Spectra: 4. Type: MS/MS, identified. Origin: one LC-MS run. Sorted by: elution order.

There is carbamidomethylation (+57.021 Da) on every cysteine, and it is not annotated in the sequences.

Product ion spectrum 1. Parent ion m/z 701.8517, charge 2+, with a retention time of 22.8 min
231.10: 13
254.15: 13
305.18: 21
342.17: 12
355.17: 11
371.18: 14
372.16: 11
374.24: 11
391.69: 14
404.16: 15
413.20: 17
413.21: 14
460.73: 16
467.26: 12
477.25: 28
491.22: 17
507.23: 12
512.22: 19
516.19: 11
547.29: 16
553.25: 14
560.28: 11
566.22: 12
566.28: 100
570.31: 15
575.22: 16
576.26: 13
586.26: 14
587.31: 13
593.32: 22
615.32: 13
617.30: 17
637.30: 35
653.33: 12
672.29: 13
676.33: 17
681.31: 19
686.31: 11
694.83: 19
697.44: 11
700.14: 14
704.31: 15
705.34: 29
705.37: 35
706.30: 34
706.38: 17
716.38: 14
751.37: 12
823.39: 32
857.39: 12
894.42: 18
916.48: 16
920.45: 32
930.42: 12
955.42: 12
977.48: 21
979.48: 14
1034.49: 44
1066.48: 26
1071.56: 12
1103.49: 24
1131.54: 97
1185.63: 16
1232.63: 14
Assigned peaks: y6 (637.30) | y9 (920.45) | y9++ (460.73) | y10 (977.48) | y11 (1034.49) | y12 (1131.54) | y12++ (566.28) | b3-H2O (254.15)
Likeliest peptide: ATVPGGPSVACSTAK, very likely
Calculated monoisotopic mass: 1401.6922 Da
Error: -2.4 ppm
Intensity explained: 28%
Bond coverage: 5 of 14
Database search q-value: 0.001
Order not shown by the fragments: A1-V3, P7-V9, A10-K15

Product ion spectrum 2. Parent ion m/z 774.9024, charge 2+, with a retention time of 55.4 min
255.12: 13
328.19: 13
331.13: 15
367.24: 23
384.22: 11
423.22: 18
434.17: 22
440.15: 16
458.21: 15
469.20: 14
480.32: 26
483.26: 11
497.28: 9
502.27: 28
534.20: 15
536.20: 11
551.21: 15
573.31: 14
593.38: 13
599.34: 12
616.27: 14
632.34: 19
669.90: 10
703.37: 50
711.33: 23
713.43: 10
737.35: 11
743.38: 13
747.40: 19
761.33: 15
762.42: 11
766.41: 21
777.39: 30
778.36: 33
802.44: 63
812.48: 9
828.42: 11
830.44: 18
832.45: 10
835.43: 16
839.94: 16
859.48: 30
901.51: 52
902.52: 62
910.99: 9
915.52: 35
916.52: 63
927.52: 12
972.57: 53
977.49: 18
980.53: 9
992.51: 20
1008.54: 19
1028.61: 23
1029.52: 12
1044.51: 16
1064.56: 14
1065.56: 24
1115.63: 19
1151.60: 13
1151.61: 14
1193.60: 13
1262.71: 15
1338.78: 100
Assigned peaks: y6 (632.34) | y7 (703.37) | y8 (802.44) | y9 (915.52) | y10 (1028.61) | y11 (1115.63) | y12 (1262.71) | b4 (434.17) | b6-H2O (616.27) | b8-H2O (828.42)
Likeliest peptide: DGNFSILVATDVAAR, near certain
Calculated monoisotopic mass: 1547.7944 Da
Error: -2.7 ppm
Intensity explained: 20%
Bond coverage: 7 of 14
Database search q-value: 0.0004
Order not shown by the fragments: D1-N3, T10-R15

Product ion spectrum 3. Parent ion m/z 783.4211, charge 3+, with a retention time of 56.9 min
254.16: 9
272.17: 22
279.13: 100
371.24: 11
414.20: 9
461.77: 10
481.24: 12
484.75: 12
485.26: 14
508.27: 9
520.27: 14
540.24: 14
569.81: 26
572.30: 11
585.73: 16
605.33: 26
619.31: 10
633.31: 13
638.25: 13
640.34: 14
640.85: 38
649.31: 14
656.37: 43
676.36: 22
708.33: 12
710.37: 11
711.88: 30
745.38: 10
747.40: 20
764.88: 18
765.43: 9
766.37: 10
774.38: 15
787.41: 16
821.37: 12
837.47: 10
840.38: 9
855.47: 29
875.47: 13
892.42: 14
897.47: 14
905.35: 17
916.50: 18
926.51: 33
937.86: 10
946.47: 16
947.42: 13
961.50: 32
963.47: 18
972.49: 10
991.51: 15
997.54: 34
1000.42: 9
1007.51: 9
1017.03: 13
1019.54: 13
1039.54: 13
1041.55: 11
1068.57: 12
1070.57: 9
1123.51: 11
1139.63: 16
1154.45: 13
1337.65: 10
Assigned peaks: y2 (272.17) | y3 (371.24) | y6 (656.37) | y8 (855.47) | y9 (926.51) | y10 (997.54) | y11 (1068.57) | y20++ (916.50) | b12 (1039.54) | int. QGLD (414.20)
Likeliest peptide: IAGSSTPPASVAVAAAAAAQGLDVPR, very likely
Calculated monoisotopic mass: 2347.2496 Da
Error: -3.4 ppm
Intensity explained: 21%
Bond coverage: 9 of 25
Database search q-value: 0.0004
Order not shown by the fragments: I1-T6, P7-A12, V13-A15, A19-Q20, G21-D23, P25-R26

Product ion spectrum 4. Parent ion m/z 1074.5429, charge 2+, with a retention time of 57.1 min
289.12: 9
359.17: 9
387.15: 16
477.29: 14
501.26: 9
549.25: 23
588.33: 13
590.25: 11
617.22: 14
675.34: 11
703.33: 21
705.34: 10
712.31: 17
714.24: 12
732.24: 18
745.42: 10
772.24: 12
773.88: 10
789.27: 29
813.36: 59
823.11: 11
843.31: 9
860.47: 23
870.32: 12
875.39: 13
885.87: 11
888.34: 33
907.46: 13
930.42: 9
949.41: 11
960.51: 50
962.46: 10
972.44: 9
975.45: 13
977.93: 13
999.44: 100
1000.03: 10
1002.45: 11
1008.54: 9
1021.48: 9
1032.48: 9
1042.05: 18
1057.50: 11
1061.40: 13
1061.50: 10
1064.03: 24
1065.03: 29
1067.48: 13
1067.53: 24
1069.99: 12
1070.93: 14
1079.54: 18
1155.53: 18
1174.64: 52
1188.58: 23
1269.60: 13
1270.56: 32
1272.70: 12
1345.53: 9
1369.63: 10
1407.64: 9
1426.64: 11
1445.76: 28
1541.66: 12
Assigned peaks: y7 (745.42) | y9 (960.51) | y11 (1174.64) | y14 (1445.76) | b5 (590.25) | b6 (703.33) | b8 (875.39) | b11 (1188.58) | a6 (675.34)
Likeliest peptide: M[+15.9949]LVDDIGDVTITNDGATILR, very likely
Calculated monoisotopic mass: 2147.0780 Da
Error: -3.1 ppm
Intensity explained: 19%
Bond coverage: 6 of 19
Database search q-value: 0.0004
Order not shown by the fragments: M1-D5, G7-D8, T10-I11, T12-N13, D14-R20

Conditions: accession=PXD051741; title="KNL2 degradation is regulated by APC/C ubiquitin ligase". Organism: Arabidopsis thaliana. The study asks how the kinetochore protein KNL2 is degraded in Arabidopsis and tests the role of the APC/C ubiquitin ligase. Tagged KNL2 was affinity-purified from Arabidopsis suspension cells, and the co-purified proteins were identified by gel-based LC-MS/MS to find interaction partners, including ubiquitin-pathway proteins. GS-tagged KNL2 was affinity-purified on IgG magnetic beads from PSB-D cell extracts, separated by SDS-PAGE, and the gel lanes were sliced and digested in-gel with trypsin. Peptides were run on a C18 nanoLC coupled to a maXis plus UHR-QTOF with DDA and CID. Sample conditions: extract: IgG bead affinity purification, in-gel tryptic digest. Peptides were generated by digestion with trypsin. For these measurements the instrument was maXis.